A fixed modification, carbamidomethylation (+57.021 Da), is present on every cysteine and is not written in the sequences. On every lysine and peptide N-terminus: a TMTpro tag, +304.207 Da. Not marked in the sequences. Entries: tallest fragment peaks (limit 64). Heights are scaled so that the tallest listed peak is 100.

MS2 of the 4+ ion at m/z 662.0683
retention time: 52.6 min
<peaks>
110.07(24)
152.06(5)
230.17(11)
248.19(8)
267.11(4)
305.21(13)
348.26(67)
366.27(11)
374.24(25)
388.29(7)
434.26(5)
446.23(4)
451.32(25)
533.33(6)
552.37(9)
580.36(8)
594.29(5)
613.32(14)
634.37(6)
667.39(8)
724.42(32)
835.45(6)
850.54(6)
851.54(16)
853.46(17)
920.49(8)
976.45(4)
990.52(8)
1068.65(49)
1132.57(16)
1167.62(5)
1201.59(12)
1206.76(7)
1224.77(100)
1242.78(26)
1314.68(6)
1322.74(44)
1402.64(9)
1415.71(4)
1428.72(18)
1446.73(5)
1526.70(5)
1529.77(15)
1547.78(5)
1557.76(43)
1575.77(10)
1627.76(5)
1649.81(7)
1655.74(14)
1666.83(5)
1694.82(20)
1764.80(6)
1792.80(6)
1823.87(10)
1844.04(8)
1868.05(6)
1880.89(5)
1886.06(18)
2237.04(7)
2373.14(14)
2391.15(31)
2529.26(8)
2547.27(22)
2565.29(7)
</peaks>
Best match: ECLGRPDS(+79.97)LNEHEGSEK
Posterior probability: 99%
Also possible: none
Elemental formula: C94[13C]14H176N27[15N]4O41PS; Theoretical neutral mass: 2644.2449 Da; Bonds covered: 11 of 16; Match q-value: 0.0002; From protein: RB1-inducible coiled-coil protein 1 (Rb1cc1, Q9ESK9); Residues: 215-231; Neutral mass: 2644.244 Da; Residues the ladder does not order: L3-R5, P6-D7, S8-N10
Fragment assignments:
1557.76  b11-H3PO4
724.42  y4
451.32  y1
110.07  imm(H)
1694.82  b12-H3PO4
1428.72  b10-H3PO4
853.46  y5
1132.57  b7
1655.74  b11
305.21  tag ion
1201.59  b8-H3PO4
1823.87  b13-H3PO4
667.39  y3
990.52  y6
580.36  y2
920.49  b5
835.45  y5-H2O
1764.80  a12
1792.80  b12
1314.68  b9-H3PO4
1880.89  b14-H3PO4
1526.70  b10
594.29  b2
434.26  b1
1415.71  y10-H3PO4

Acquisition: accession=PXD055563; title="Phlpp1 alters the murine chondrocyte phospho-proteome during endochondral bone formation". The origin of the sample is Mus musculus. Experimental condition: material: chondrocytes; extract: phosphopeptide enriched (Fe-NTA); fraction: 10. Protease: trypsin. Acquisition was done on Orbitrap Fusion Lumos.